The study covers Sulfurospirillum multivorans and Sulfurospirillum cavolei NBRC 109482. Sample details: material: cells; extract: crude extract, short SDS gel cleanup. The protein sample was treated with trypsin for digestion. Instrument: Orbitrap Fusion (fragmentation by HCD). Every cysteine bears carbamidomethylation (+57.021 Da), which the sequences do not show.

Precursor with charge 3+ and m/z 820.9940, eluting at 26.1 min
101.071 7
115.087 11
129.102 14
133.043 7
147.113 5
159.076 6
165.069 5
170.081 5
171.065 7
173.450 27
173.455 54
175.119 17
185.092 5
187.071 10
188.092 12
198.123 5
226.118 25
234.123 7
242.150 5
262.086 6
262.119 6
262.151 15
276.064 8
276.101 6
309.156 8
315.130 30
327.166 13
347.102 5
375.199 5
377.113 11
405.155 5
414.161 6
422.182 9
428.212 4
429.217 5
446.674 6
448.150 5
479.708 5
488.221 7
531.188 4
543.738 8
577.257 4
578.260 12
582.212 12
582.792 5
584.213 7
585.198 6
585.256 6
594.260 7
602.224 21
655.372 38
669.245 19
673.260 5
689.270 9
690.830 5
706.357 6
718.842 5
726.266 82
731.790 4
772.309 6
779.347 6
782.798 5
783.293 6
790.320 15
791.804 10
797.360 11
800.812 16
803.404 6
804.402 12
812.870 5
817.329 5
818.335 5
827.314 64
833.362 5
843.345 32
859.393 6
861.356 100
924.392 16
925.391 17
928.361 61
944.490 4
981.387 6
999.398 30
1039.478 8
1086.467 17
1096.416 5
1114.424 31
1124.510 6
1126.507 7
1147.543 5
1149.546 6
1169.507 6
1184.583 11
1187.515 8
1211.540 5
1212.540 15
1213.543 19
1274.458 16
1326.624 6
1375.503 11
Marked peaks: Imm-Q (101.07); Imm-C(cam) (133.04); int(TG) (159.08); y1 (175.12); int(DA) (187.07); int(PQ-CO) (198.12); int(PQ) (226.12); int(TC) (262.09); y2 (262.15); int(CD) (276.06); b2 (276.10); int(PQT-H2O) (309.16); int(PQT) (327.17); int(CDA) (347.10); int(TCD) (377.11); b3-H2O (405.16); y7²⁺ (414.16); y3 (422.18); int(TCDA) (448.15); b8²⁺ (479.71); b9²⁺ (543.74); y4 (582.21); b10-H2O²⁺ (585.26); b10²⁺ (594.26); int(PQTCD) (602.22); y5 (669.25); int(PQTCDA) (673.26); b5 (689.27); y6 (726.27); b12²⁺ (731.79); b6-H2O (772.31); b6 (790.32); y14-H2O²⁺ (791.80); b7-CH4SO (797.36); y14²⁺ (800.81); y7 (827.31); a7 (833.36); b7-H2O (843.35); b7 (861.36); y8 (928.36); y9-H2O (981.39); y9 (999.40); b9 (1086.47); y10-H2O (1096.42); y10 (1114.42); b10-H2O (1169.51); b10 (1187.52); y11 (1274.46); y12 (1375.50)
Interpretation: M(ox)QFHETAPQTCDATTGSCCSR - 0.99
Modifications: oxidation on M1 | Monoisotopic mass: 2459.9563 Da | Precursor mass error: +1.6 ppm | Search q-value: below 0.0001 | Protein match: P-type Zn(2+) transporter (SMUL_1016, A0AA86E1Y7) | Location: 1-21 | Organism: Sulfurospirillum multivorans | Order not shown by the fragments: M1-Q2, F3-E5